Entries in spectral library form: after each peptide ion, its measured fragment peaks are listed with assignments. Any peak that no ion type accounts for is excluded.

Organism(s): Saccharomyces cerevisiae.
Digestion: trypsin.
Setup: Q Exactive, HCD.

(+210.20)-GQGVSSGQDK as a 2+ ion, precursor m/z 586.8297
84.045 <24.2>(immonium Q-17) 101.071 <58.2>(immonium Q) 147.112 <6.7>(y1) 240.230 <13.0>(a1) 262.138 <24.3>(y2)
268.226 <51.8>(b1) 396.283 <37.1>(b2) 444.217 <10.1>(y9-18(2+)) 447.219 <12.5>(y4) 453.303 <50.4>(b3)
534.251 <24.2>(y5) 603.268 <8.3>(y6-18) 621.280 <100.0>(y6) 720.347 <22.6>(y7) 777.370 <70.6>(y8)
Chance of being right: 90%